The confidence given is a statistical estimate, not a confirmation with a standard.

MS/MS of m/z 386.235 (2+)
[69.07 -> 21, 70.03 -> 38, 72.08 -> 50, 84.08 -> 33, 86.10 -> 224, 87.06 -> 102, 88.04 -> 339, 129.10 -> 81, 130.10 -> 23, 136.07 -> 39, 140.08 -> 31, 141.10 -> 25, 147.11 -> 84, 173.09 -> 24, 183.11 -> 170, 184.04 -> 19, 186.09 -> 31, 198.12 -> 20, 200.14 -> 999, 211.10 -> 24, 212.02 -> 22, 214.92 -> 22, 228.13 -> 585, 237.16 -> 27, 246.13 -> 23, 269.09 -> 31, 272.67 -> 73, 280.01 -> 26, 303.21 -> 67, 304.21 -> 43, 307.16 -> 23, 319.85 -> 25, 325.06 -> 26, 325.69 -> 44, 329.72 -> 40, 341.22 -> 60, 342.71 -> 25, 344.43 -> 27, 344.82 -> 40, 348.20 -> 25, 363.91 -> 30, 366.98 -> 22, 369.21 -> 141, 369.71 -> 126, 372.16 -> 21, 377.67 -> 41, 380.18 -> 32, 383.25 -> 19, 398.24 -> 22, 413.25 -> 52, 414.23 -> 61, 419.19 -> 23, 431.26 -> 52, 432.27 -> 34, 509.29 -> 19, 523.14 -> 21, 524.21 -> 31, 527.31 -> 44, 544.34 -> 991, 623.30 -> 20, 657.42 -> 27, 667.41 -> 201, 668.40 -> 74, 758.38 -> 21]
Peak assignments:
  72.08 imm(V)
  84.08 imm(K-NH3)
  86.10 imm(L/I)
  87.06 a1
  147.11 y1
  186.09 int. QG
  200.14 a2
  228.13 b2
  272.67 y5^2
  303.21 y3
  341.22 b3
  398.24 int. IQGV
  414.23 y4-NH3
  431.26 y4
  527.31 y5-NH3
  544.34 y5
  657.42 y6
Possible sequences:
1) NIIQGVK: 90%
PTMs: none; Calculated monoisotopic mass: 770.4650 Da; Bond coverage: 5 of 6; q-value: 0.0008; Protein match: Phosphate ABC transporter periplasmic substrate-binding protein (pstS2, I3R759); Taxon: Haloferax mediterranei; Observed mass: 770.455 Da

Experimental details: This sample is of Haloferax mediterranei ATCC 33500 origin. Conditions of this sample: strain: R-4 (ATCC 33500); material: membrane fraction (detergent micelles); genotype: wild type; treatment: anaerobic with 50 mM nitrate (denitrifying); time: 6 days anaerobic incubation; medium: 20% salt water with 0.5% yeast extract; extract: Triton X-100 solubilised membrane proteins; method: reversed-phase peptide LC, positive ESI QTOF, Auto MS/MS. The digest was prepared with trypsin. Fragmentation used: CID.